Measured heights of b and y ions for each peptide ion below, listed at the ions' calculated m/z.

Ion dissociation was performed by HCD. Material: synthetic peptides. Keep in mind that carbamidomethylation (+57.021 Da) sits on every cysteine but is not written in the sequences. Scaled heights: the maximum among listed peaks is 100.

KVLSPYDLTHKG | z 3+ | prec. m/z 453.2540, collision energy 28
204.134[18] = y2; 221.624[6] = y4 2+; 228.171[6] = b2; 263.173[3] = b5 2+;
278.166[29] = y5 2+; 335.680[19] = y6 2+; 341.193[31] = y3; 341.255[13] = b3;
402.219[4] = b7 2+; 417.211[1] = y7 2+; 428.287[55] = b4; 442.241[59] = y4;
465.738[81] = y8 2+; 509.254[38] = y9 2+; 525.340[60] = b5; 555.325[41] = y5;
565.796[25] = y10 2+; 577.814[3] = b10 2+; 615.330[16] = y11 2+; 670.352[100] = y6;
688.403[13] = b6; 803.430[42] = b7; 833.415[16] = y7; 916.514[4] = b8;
930.468[19] = y8; 1017.500[11] = y9

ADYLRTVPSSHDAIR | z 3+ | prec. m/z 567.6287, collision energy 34
175.119[60] = y1; 187.071[27] = b2; 288.203[7] = y2; 306.167[72] = y5 2+;
310.164[4] = b5 2+; 349.683[26] = y6 2+; 350.135[12] = b3; 359.240[73] = y3;
360.687[9] = b6 2+; 393.199[11] = y7 2+; 410.222[4] = b7 2+; 441.725[55] = y8 2+;
458.748[3] = b8 2+; 463.219[2] = b4; 474.267[100] = y4; 611.326[46] = y5;
614.309[4] = b11 2+; 619.320[14] = b5; 619.834[6] = y11 2+; 671.823[7] = b12 2+;
676.376[13] = y12 2+; 698.358[31] = y6; 720.367[37] = b6; 757.907[15] = y13 2+;
785.390[36] = y7; 815.421[11] = y14 2+; 819.436[44] = b7; 882.443[51] = y8;
1003.521[7] = b9; 1082.559[2] = y10; 1090.553[11] = b10

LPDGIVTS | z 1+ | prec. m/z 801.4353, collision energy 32
207.098[2] = y2; 211.144[5] = b2; 306.166[2] = y3; 326.171[9] = b3;
383.193[100] = b4; 496.277[56] = b5; 595.345[30] = b6; 688.351[14] = y7;
696.393[6] = b7

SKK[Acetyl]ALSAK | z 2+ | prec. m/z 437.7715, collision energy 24
147.113[23] = y1; 216.134[28] = b2; 218.150[7] = y2; 305.182[14] = y3;
329.200[1] = b6 2+; 330.208[3] = y6 2+; 386.240[15] = b3; 394.255[19] = y7 2+;
418.266[9] = y4; 457.277[6] = b4; 489.303[32] = y5; 570.361[6] = b5;
657.393[4] = b6; 659.409[100] = y6; 728.430[15] = b7

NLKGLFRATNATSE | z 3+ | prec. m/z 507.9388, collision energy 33
148.060[99] = y1; 228.134[19] = b2; 235.092[100] = y2; 336.140[3] = y3;
356.229[2] = b3; 413.251[4] = b4; 415.256[3] = b7 2+; 450.774[1] = b8 2+;
501.298[7] = b9 2+; 526.335[3] = b5; 558.320[41] = b10 2+; 593.838[26] = b11 2+;
644.362[9] = b12 2+; 687.878[3] = b13 2+; 829.504[1] = b7; 1115.632[1] = b10;
1186.669[2] = b11

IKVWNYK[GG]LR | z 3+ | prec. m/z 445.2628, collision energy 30
175.119[29] = y1; 242.186[9] = b2; 264.171[3] = b4 2+; 265.674[8] = y3 2+;
288.203[34] = y2; 321.192[9] = b5 2+; 341.255[6] = b3; 347.206[5] = y4 2+;
404.227[2] = y5 2+; 527.334[4] = b4; 530.341[100] = y3; 546.801[1] = y7 2+;
610.849[25] = y8 2+; 641.377[13] = b5; 693.404[18] = y4; 804.440[1] = b6;
807.447[18] = y5; 993.526[11] = y6; 1092.595[3] = y7

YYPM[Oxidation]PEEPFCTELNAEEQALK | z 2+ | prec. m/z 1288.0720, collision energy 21
571.222[4] = b4; 926.360[5] = b7; 1002.965[5] = y17 2+; 1125.009[100] = y19 2+;
1206.540[1] = y20 2+; 1649.784[5] = y14

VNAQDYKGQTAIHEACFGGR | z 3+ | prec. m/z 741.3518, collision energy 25
214.119[60] = b2; 285.156[20] = b3; 467.203[80] = y8 2+; 667.298[60] = y6;
702.328[60] = y13 2+; 713.857[100] = b13 2+; 766.375[40] = y14 2+; 778.379[40] = b14 2+;
796.341[80] = y7; 847.907[40] = y15 2+; 905.420[20] = y16 2+; 933.400[60] = y8;
969.450[40] = y17 2+; 1004.968[80] = y18 2+; 1289.648[20] = b12

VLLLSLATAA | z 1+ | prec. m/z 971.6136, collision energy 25
213.160[19] = b2; 262.140[8] = y3; 326.244[78] = b3; 439.328[39] = b4;
526.360[97] = b5; 533.293[14] = y6; 639.444[75] = b6; 646.377[9] = y7;
710.481[100] = b7; 811.529[47] = b8; 882.566[39] = b9

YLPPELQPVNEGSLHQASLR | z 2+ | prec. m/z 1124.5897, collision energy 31
175.119[3] = y1; 277.155[5] = b2; 375.235[2] = y3; 446.272[3] = y4;
574.331[2] = y5; 600.303[1] = b5; 704.371[5] = y13 2+; 711.390[3] = y6;
713.387[2] = b6; 824.474[2] = y7; 841.445[4] = b7; 937.990[5] = y17 2+;
938.498[6] = b8; 968.527[8] = y9; 986.516[100] = y18 2+; 1097.570[3] = y10;
1211.613[8] = y11; 1310.681[2] = y12; 1407.734[44] = y13; 1535.792[6] = y14;
1537.790[2] = b14; 1648.877[3] = y15; 1777.919[2] = y16; 1874.972[4] = y17;
1972.025[2] = y18